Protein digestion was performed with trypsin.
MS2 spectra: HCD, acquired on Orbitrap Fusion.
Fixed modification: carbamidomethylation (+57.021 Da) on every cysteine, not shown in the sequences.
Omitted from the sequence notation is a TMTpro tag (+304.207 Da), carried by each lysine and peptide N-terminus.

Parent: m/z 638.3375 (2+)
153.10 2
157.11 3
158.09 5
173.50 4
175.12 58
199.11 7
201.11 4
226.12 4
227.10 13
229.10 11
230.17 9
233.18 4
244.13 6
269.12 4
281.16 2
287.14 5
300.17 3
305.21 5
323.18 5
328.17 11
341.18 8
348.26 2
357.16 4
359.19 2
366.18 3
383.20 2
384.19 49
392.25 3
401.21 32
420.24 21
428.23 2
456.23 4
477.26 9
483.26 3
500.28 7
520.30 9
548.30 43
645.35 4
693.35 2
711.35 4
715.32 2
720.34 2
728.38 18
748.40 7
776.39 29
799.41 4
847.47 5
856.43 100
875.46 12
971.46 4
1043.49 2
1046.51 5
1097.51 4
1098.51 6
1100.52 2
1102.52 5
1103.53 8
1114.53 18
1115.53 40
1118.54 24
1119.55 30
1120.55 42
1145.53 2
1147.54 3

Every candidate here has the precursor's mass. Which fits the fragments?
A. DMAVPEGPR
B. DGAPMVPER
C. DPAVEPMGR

B (DGAPMVPER). Tally of matched b and y ions: 3 for A, 12 for B and 3 for C.

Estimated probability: 0.99
Fragment assignments:
| m/z | ion |
|---|---|
| 175.12 | y1+ |
| 401.21 | y3+ |
| 500.28 | y4+ |
| 728.38 | y6+ |
| 799.41 | y7+ |
| 856.43 | y8+ |
| 420.24 | b1+ |
| 477.26 | b2+ |
| 548.30 | b3+ |
| 645.35 | b4+ |
| 776.39 | b5+ |
| 875.46 | b6+ |
| 157.11 | y1-H2O+ |
| 158.09 | y1-NH3+ |
| 287.14 | y2-NH3+ |
| 383.20 | y3-H2O+ |
| 384.19 | y3-NH3+ |
| 483.26 | y4-NH3+ |
| 711.35 | y6-NH3+ |
| 392.25 | a1+ |
| 520.30 | a3+ |
| 748.40 | a5+ |
| 847.47 | a6+ |
| 199.11 | PE-CO internal |
| 201.11 | PM-CO internal |
| 226.12 | GAP internal |
| 227.10 | PE internal |
| 229.10 | PM internal |
| 328.17 | PMV internal |
| 357.16 | GAPM internal |
| 305.21 | cleaved tag |